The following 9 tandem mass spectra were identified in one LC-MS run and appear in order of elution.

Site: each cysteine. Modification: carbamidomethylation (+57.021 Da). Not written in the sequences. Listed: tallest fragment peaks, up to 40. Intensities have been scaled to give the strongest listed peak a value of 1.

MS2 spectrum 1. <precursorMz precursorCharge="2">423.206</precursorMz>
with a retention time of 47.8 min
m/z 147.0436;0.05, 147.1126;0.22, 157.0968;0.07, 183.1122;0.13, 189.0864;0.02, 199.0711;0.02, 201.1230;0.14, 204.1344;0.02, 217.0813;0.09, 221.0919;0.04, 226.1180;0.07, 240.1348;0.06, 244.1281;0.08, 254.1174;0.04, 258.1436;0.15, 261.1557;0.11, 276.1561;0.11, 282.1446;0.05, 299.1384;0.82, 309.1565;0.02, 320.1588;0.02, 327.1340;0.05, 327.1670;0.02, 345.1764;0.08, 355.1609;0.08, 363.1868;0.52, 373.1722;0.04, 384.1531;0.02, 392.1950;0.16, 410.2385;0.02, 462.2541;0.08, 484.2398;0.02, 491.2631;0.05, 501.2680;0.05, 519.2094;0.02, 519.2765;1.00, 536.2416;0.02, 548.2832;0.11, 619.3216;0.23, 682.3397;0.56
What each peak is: 147.1126: y1 | 157.0968: int. GV | 189.0864: int. SE-CO | 199.0711: int. SE-H2O | 217.0813: int. SE | 221.0919: int. YG | 226.1180: int. GVS-H2O | 244.1281: int. GVS | 258.1436: y2-H2O | 276.1561: y2 | 299.1384: a2 | 320.1588: int. YGV | 327.1340: b2 | 345.1764: y3-H2O | 363.1868: y3 | 373.1722: int. GVSE | 384.1531: b3 | 462.2541: y4 | 501.2680: y5-H2O | 519.2765: y5 | 682.3397: y6
First choice: YYGVSEK (99%)
Calculated mass: 844.3967 Da
Intensity explained: 76%
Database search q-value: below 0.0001
Source protein: Small ribosomal subunit protein uS4A (rpsD1, Q6MJ35)

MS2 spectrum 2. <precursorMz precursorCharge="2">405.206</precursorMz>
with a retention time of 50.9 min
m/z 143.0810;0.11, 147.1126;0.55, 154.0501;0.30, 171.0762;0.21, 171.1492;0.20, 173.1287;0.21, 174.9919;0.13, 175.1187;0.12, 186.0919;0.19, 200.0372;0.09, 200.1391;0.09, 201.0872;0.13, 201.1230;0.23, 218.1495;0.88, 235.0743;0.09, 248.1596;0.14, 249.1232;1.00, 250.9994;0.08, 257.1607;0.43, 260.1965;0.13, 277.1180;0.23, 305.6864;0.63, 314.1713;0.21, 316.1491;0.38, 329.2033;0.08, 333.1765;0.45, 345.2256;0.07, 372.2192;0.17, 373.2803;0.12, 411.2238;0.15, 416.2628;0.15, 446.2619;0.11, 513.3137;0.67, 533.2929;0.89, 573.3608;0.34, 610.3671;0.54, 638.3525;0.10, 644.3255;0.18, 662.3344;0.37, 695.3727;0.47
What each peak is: 147.1126: y1 | 200.1391: y2-H2O | 201.1230: y2-NH3 | 218.1495: y2 | 249.1232: a2 | 277.1180: b2 | 316.1491: y3-NH3 | 333.1765: y3 | 446.2619: y4 | 533.2929: y5 | 644.3255: y6-H2O | 662.3344: y6
First choice: FESIDAK (99%)
Calculated mass: 808.3967 Da
Intensity explained: 46%
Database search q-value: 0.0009
Source protein: Uncharacterized protein (B9G79_01850, A0A1Z3N4I8)

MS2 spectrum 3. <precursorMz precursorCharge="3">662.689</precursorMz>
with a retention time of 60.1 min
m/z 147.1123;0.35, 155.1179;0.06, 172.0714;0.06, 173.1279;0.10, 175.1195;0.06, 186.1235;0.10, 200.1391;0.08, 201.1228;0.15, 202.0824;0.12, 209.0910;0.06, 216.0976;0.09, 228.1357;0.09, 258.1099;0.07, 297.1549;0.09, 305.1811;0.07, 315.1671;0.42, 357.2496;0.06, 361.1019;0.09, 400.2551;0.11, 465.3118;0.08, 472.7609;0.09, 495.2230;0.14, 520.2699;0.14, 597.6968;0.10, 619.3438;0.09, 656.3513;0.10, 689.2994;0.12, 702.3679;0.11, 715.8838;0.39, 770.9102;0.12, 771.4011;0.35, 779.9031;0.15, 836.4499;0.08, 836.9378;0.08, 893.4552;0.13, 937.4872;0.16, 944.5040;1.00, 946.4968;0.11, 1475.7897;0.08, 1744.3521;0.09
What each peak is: 147.1123: y1 | 173.1279: a2 | 186.1235: int. GK | 200.1391: int. NL-CO | 201.1228: b2 | 202.0824: int. SN | 216.0976: int. SQ | 228.1357: int. NL | 258.1099: int. EAG | 297.1549: b3-H2O | 305.1811: y3 | 315.1671: b3 | 472.7609: y9++ | 520.2699: y5 | 619.3438: y6 | 656.3513: y13-H2O++ | 715.8838: y14++ | 770.9102: y15-H2O++ | 771.4011: y15-NH3++ | 779.9031: y15++ | 836.4499: y16++ | 893.4552: y17++ | 944.5040: y9
First choice: LSNLQTEAGKPEVVSQASK (99%)
Calculated mass: 1985.0429 Da
Intensity explained: 74%
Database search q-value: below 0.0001
Source protein: ABC transporter ATP-binding protein (B9G79_13625, A0A1Z3NAS3)

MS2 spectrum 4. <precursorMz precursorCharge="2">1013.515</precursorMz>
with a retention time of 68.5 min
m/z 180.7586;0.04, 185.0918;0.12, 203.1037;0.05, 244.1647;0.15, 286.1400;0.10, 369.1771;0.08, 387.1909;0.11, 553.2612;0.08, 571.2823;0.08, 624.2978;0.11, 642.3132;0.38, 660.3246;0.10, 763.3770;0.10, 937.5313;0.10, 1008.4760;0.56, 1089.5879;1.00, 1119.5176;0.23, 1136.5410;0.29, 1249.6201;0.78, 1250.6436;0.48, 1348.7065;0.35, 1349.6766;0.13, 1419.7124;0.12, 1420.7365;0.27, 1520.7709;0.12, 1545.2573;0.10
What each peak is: 185.0918: b2-H2O | 203.1037: b2 | 244.1647: y2 | 286.1400: b3-H2O | 387.1909: b4-H2O | 660.3246: b7-H2O | 763.3770: y7 | 1008.4760: y10 | 1119.5176: y11-NH3 | 1136.5410: y11 | 1249.6201: y12 | 1348.7065: y13 | 1419.7124: y14 | 1520.7709: y15
First choice: TTTTTTAVLQGTSTTESTPK (90%)
Calculated mass: 2025.0114 Da
Intensity explained: 53%
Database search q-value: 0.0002
Source protein: Porin (Bd0574, Q6MQA4)

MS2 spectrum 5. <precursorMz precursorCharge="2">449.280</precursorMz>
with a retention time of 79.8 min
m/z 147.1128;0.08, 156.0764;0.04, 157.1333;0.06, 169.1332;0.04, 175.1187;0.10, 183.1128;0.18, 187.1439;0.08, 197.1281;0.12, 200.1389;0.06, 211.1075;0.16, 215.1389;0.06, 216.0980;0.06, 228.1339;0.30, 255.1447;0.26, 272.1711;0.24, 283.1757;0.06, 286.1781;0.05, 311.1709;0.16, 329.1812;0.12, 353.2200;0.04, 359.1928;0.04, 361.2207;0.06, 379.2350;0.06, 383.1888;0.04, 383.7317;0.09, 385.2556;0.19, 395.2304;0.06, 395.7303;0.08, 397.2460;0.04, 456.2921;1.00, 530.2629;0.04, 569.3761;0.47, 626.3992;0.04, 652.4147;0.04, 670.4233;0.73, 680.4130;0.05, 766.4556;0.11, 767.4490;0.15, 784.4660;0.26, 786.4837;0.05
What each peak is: 175.1187: y1 | 187.1439: int. TL-CO | 197.1281: int. TL-H2O | 200.1389: a2 | 211.1075: b2-NH3 | 215.1389: int. TL | 216.0980: int. NT | 228.1339: b2 | 255.1447: y2-NH3 | 272.1711: y2 | 286.1781: int. TLA | 311.1709: b3-H2O | 329.1812: b3 | 383.7317: y7-H2O++ | 385.2556: y3 | 456.2921: y4 | 569.3761: y5 | 652.4147: y6-H2O | 670.4233: y6 | 766.4556: y7-H2O | 784.4660: y7
First choice: LNTLALPR (99%)
Calculated mass: 896.5444 Da
Intensity explained: 79%
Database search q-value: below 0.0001
Source protein: Large ribosomal subunit protein uL5 (rplE, Q6MJ25)

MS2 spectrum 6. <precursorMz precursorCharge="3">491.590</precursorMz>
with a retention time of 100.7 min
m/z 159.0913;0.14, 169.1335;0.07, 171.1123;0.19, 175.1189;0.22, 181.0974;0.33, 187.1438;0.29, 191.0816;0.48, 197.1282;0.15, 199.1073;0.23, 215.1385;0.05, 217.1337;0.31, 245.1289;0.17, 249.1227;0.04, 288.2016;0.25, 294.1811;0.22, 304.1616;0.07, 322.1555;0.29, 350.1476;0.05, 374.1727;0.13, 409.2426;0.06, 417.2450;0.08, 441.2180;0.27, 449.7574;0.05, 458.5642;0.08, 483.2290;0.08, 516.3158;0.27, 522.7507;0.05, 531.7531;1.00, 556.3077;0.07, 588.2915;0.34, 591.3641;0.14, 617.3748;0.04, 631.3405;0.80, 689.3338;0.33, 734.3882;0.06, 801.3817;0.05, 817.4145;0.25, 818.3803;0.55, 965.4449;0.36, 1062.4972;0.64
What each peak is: 169.1335: a2 | 171.1123: int. PT-CO | 175.1189: y1 | 181.0974: int. PT-H2O | 187.1438: int. TL-CO | 197.1282: b2 | 199.1073: int. PT | 215.1385: int. TL | 217.1337: int. PF-CO | 245.1289: int. PF | 249.1227: int. TF | 304.1616: y2 | 374.1727: int. PFE | 409.2426: int. PTLP | 441.2180: y3 | 458.5642: y11+++ | 483.2290: y7++ | 522.7507: y8-H2O++ | 531.7531: y8++ | 588.2915: y4 | 689.3338: y5 | 818.3803: y6 | 965.4449: y7 | 1062.4972: y8
First choice: VPTLPFETFHER (99%)
Calculated mass: 1471.7460 Da
Intensity explained: 65%
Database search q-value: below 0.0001

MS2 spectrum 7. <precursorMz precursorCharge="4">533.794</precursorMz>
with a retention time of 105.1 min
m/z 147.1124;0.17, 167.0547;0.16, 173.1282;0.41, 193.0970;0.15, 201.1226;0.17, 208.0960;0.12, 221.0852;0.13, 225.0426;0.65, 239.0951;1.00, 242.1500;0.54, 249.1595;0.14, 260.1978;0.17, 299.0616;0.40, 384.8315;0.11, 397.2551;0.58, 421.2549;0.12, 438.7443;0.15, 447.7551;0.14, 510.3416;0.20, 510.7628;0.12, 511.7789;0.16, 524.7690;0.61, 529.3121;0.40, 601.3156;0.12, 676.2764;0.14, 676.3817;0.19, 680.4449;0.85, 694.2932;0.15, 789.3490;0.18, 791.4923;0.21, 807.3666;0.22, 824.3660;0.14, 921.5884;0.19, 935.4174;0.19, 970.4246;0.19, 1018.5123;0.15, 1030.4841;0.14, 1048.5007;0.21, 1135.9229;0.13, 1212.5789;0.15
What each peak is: 147.1124: y1 | 242.1500: b2 | 260.1978: y2 | 397.2551: y3 | 421.2549: int. GLIH | 510.3416: y4 | 680.4449: y6 | 921.5884: y8 | 935.4174: b8 | 1030.4841: b9-H2O | 1048.5007: b9
First choice: LQPHNEESLYLQGLIHLK (99%)
Calculated mass: 2131.1426 Da
Intensity explained: 32%
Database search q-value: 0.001
Source protein: Uncharacterized protein (Bd3599, Q6MHF0)

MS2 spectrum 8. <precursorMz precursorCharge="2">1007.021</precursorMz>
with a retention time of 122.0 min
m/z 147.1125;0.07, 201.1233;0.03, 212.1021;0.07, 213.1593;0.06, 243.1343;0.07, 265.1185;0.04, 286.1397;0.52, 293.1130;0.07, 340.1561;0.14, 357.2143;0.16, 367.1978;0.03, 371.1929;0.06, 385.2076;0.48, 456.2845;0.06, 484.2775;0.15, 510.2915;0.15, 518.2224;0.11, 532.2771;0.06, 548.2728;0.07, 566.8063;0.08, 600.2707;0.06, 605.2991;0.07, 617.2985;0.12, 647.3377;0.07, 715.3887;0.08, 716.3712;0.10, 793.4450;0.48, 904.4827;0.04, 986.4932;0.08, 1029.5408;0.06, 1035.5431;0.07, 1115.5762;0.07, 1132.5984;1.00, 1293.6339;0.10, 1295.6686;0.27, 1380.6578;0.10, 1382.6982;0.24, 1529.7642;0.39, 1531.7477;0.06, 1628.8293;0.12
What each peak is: 147.1125: y1 | 201.1233: int. VT | 212.1021: int. PN | 213.1593: int. IV | 265.1185: int. TY | 286.1397: b3 | 357.2143: a4 | 367.1978: b4-H2O | 385.2076: b4 | 456.2845: a5 | 484.2775: b5 | 510.2915: y4 | 548.2728: int. PSVTY | 566.8063: y10++ | 647.3377: int. PSVTYV | 793.4450: y7 | 904.4827: y8-NH3 | 1035.5431: y9 | 1115.5762: y10-NH3 | 1132.5984: y10 | 1295.6686: y11 | 1382.6982: y12 | 1529.7642: y13 | 1628.8293: y14
First choice: GDIVVFSYPNQPSVTYVK (99%)
Calculated mass: 2012.0255 Da
Intensity explained: 78%
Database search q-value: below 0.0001
Source protein: Signal peptidase I (B9G79_14245, A0A1Z3NB38)

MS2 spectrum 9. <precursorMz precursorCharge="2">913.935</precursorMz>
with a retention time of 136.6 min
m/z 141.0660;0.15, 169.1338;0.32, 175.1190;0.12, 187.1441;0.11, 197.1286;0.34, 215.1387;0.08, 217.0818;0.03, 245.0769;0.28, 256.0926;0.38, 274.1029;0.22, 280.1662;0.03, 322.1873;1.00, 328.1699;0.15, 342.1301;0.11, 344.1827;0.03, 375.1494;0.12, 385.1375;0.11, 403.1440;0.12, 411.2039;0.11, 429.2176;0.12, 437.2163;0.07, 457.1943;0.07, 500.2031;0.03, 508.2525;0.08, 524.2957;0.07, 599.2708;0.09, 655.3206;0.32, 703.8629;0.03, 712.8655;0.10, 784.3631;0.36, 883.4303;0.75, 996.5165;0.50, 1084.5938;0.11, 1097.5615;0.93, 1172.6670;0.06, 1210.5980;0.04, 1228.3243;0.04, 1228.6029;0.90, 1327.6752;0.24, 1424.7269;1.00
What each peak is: 141.0660: b2-H2O | 169.1338: int. PV-CO | 175.1190: y1 | 187.1441: int. TI-CO | 197.1286: int. PV | 215.1387: int. TI | 217.0818: int. TD | 245.0769: int. DE | 256.0926: b3-H2O | 274.1029: b3 | 322.1873: y2 | 328.1699: int. PVM | 342.1301: int. DEP | 375.1494: a4 | 385.1375: b4-H2O | 403.1440: b4 | 429.2176: int. PVMT | 437.2163: y3 | 500.2031: b5 | 508.2525: y4 | 599.2708: b6 | 655.3206: y5 | 703.8629: y12-H2O++ | 712.8655: y12++ | 784.3631: y6 | 883.4303: y7 | 996.5165: y8 | 1097.5615: y9 | 1210.5980: y10-H2O | 1228.6029: y10 | 1327.6752: y11 | 1424.7269: y12
First choice: GTDEPVMTIVEFADFR (99%)
Calculated mass: 1825.8557 Da
Intensity explained: 95%
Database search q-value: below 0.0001
Source protein: Fused vitamin K epoxide reductase/thioredoxin (B9G79_08610, A0A1Z3N884)

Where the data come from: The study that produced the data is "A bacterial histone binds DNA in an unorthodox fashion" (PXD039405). Sample conditions: organism: Bdellovibrio bacteriovorus; material: cells; extract: whole cell extract; method: Q Exactive, HCD, 120 min gradient. The proteins had been digested by trypsin. Fragmentation method: HCD.